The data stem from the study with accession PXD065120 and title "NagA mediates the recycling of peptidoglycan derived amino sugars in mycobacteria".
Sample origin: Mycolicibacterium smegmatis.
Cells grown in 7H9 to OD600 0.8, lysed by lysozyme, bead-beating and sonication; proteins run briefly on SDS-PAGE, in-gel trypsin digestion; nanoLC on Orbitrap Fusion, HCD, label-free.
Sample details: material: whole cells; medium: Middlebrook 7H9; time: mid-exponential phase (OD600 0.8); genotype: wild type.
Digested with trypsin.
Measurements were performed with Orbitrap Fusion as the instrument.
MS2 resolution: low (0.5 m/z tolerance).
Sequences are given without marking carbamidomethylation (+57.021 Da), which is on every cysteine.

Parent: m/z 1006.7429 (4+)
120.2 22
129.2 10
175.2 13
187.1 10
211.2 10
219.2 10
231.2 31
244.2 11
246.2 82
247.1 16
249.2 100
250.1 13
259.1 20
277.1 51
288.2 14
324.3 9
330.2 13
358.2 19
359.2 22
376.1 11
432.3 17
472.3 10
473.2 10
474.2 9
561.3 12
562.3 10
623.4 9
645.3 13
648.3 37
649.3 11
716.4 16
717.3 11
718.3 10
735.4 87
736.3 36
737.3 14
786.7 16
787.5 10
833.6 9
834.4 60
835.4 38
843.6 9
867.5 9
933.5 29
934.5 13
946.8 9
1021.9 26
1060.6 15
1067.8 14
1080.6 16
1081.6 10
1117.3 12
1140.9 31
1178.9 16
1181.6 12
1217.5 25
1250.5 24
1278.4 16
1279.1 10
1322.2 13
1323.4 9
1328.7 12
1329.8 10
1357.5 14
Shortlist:
  EFVDDGAIDPDHASPLLVSVFLDKDFTFVVSSEADAR 0.99
Calculated monoisotopic mass: 4022.9426 Da; Error: -0.0 ppm; Matched intensity: 66%; Backbone bonds with an ion: 19 of 36; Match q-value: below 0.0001; Source protein: Fatty acid synthase (MSMEI_4637, I7GCU8)
Labelled peaks: 175.2 y1 +R; 246.2 y2 +A; 432.3 y4 +AD; 561.3 y5 +E; 648.3 y6 +S; 735.4 y7 +S; 834.4 y8 +V; 933.5 y9 +V; 1080.6 y10 +F; 1181.6 y11 +T; 1328.7 y12 +F; 786.7 y14²⁺ +KD; 1278.4 y23²⁺; 1357.5 y25²⁺ +AS; 1021.9 y28³⁺ +PDH; 1178.9 y33³⁺; 277.1 b2 +EF; 376.1 b3 +V; 946.8 b18²⁺; 259.1 b2-H2O; 358.2 b3-H2O; 473.2 b4-H2O; 645.3 b6-H2O; 716.4 b7-H2O; 249.2 a2; 120.2 F immonium; 649.3 y6 M+1; 736.3 y7 M+1; 835.4 y8 M+1; 934.5 y9 M+1; 1081.6 y10 M+1; 1329.8 y12 M+1